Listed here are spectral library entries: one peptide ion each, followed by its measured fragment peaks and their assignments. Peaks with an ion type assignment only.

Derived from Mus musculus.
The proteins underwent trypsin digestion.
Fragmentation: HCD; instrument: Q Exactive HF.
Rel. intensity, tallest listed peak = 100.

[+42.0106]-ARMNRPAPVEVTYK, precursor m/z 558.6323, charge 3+
- (102.055, 9) = Imm-E
- (104.053, 15) = Imm-M
- (129.102, 59) = y1-H2O
- (130.086, 50) = y1-NH3
- (136.076, 88) = Imm-Y
- (147.113, 77) = y1
- (169.133, 12) = internal PV-CO
- (197.129, 8) = internal PV
- (201.123, 18) = internal VT
- (268.166, 5) = internal APV
- (292.165, 6) = y2-H2O
- (310.176, 34) = y2
- (326.171, 6) = internal PVE
- (336.173, 18) = b5++
- (376.188, 6) = b6-NH3++
- (411.225, 8) = y3
- (418.233, 5) = y7++
- (420.219, 8) = b7++
- (518.279, 16) = b9++
- (552.628, 15) = precursor-H2O+++
- (582.800, 100) = b10++
- (632.335, 46) = b11++
- (654.310, 8) = b5-NH3
- (673.853, 45) = b12-H2O++
- (682.858, 85) = b12++
- (755.388, 6) = b13-H2O++
- (755.887, 7) = b13-H2O++ isotope
- (764.389, 29) = b13++
- (822.402, 9) = b7-NH3
- (835.458, 8) = y7
Confidence: confident, 99%

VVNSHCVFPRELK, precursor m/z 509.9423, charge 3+
- (102.056, 15) = Imm-E
- (110.072, 68) = Imm-H
- (120.081, 28) = Imm-F
- (129.102, 54) = y1-H2O
- (130.086, 32) = y1-NH3
- (147.113, 53) = y1
- (171.149, 100) = a2
- (199.144, 25) = b2
- (260.197, 11) = y2
- (321.131, 6) = internal NSH-H2O
- (339.143, 6) = internal NSH
- (442.153, 8) = internal NSHC
- (555.796, 10) = y9-H2O++
- (564.803, 32) = y9++
- (608.320, 21) = y10++
- (640.291, 8) = b6
- (642.399, 27) = y5
- (656.329, 12) = y11-H2O++
- (656.833, 22) = y11-NH3++
- (665.340, 42) = y11++
- (706.362, 8) = y12-NH3++
- (714.873, 21) = y12++
- (888.537, 17) = y7
- (974.518, 7) = y8-NH3
- (991.539, 38) = y8
Confidence: confident, 99%

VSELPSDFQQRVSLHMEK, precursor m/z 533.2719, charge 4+
- (102.055, 5) = Imm-E
- (104.053, 5) = Imm-M
- (110.072, 16) = Imm-H
- (120.081, 100) = Imm-F
- (129.102, 19) = y1-H2O
- (130.086, 15) = y1-NH3
- (147.113, 26) = y1
- (159.113, 7) = a2
- (169.097, 5) = b2-H2O
- (187.108, 6) = b2
- (276.155, 3) = y2
- (280.165, 6) = internal LPS-H2O
- (298.139, 9) = b3-H2O
- (298.176, 6) = internal LPS
- (316.149, 4) = b3
- (330.164, 3) = internal SEL
- (407.193, 4) = y3
- (544.254, 3) = y4
- (567.949, 20) = y14+++
- (701.864, 5) = y11++
- (759.379, 7) = y12++
- (802.895, 18) = y13++
- (851.420, 17) = y14++
Confidence: confident, 99%

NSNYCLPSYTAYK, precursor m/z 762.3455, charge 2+
- (129.102, 24) = y1-H2O
- (130.087, 18) = y1-NH3
- (136.075, 25) = Imm-Y
- (147.113, 34) = y1
- (174.087, 19) = a2
- (185.057, 7) = b2-NH3
- (185.091, 12) = internal PS
- (202.082, 65) = b2
- (250.118, 12) = internal NY-CO
- (278.114, 11) = internal NY
- (298.116, 9) = b3-H2O
- (299.100, 9) = b3-NH3
- (310.178, 8) = y2
- (316.124, 20) = b3
- (381.125, 8) = internal NYC
- (381.214, 10) = y3
- (415.211, 6) = y7++
- (449.201, 5) = internal PSYT
- (479.189, 13) = b4
- (482.264, 13) = y4
- (520.241, 8) = internal PSYTA
- (523.265, 5) = y9++
- (565.176, 7) = b5-NH3
- (645.328, 9) = y5
- (683.301, 6) = internal PSYTAY
- (732.365, 8) = y6
- (811.403, 12) = y7-H2O
- (829.407, 100) = y7
- (924.474, 5) = y8-H2O
- (942.490, 25) = y8
- (1045.500, 46) = y9
- (1208.563, 19) = y10
- (1322.619, 8) = y11
Confidence: confident, 99%

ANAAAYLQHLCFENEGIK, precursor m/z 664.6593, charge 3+
- (101.072, 12) = Imm-Q
- (102.055, 7) = Imm-E
- (110.072, 33) = Imm-H
- (115.086, 5) = internal AA-CO
- (120.081, 31) = Imm-F
- (129.102, 31) = y1-H2O
- (130.086, 23) = y1-NH3
- (136.076, 35) = Imm-Y
- (143.082, 9) = internal AA
- (147.113, 43) = y1
- (158.092, 19) = a2
- (169.061, 33) = b2-NH3
- (186.087, 100) = b2
- (207.113, 8) = internal AY-CO
- (214.119, 9) = internal AAA
- (235.107, 17) = internal AY
- (239.114, 5) = b3-H2O
- (240.098, 16) = b3-NH3
- (242.149, 7) = internal LQ
- (249.160, 8) = internal YL-CO
- (251.151, 7) = internal HL
- (257.124, 51) = b3
- (260.198, 11) = y2
- (277.155, 7) = internal YL
- (306.146, 10) = internal AAY
- (311.135, 25) = b4-NH3
- (317.217, 20) = y3
- (328.161, 10) = b4
- (348.193, 6) = internal AYL
- (382.173, 6) = b5-NH3
- (419.231, 6) = internal AAYL
- (446.262, 5) = y4
- (560.302, 10) = y5
- (595.289, 24) = y10++
- (650.806, 17) = y11-NH3++
- (659.320, 7) = y11++
- (689.342, 6) = y6
- (715.859, 14) = y12++
- (716.363, 14) = y12++ isotope
- (797.386, 28) = y13++
- (832.909, 45) = y14++
- (836.415, 13) = y7
- (868.428, 31) = y15++
- (903.946, 18) = y16++
- (939.420, 41) = y8
- (1052.511, 38) = y9
- (1189.565, 36) = y10
- (1300.596, 7) = y11-NH3
- (1317.624, 10) = y11
- (1430.700, 5) = y12
Confidence: confident, 99%